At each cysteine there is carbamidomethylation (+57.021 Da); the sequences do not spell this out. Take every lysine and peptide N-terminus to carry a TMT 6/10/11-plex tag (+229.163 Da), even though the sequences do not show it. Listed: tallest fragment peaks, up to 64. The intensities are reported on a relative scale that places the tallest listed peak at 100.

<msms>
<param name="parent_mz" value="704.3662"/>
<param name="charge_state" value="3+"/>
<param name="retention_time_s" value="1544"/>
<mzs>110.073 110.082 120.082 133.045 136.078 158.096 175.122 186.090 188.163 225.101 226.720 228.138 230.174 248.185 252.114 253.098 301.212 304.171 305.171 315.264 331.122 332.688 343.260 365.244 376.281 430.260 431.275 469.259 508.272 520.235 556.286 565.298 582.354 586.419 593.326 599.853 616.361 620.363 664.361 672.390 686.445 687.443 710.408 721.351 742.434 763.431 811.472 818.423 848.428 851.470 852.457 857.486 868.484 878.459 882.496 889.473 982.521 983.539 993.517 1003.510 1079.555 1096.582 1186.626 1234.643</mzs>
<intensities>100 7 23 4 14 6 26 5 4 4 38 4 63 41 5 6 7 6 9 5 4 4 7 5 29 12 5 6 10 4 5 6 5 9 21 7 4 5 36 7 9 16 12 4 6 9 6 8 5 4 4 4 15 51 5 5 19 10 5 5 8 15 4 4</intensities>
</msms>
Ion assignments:
110.073 → H immonium
120.082 → F immonium
136.078 → Y immonium
158.096 → y1-NH3
175.122 → y1
225.101 → int(DH-CO)
230.174 → tag ion
252.114 → int(HN)
253.098 → int(DH)
301.212 → b1
305.171 → y2-NH3
430.260 → b2
469.259 → y3
508.272 → b7^2+
556.286 → b8-H2O^2+
565.298 → b8^2+
582.354 → y4
593.326 → b3
664.361 → b4
710.408 → y6
721.351 → b12-NH3^2+
763.431 → b5
811.472 → y7
851.470 → y8-NH3
868.484 → y8
878.459 → b6
982.521 → y9
983.539 → y9 isotope
1079.555 → y10-NH3
1096.582 → y10
Putative IDs:
1) AEYAVDHNNGTGALFFR, probability 99%
Mods: only the fixed ones | Formula: C92[13C]4H140N25[15N]O28 | Precursor error: +15.7 ppm | Share of listed intensity explained: 64% | Backbone bonds with an ion: 14 of 16 | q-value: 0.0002 | Observed mass: 2110.077 Da | Stretches of unproven order: G12-A13

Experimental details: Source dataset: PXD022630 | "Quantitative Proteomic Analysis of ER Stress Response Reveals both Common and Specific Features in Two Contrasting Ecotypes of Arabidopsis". This one is from Arabidopsis thaliana. The sample: material: whole seedlings. Protease used: trypsin. Which instrument and fragmentation? Q Exactive and HCD.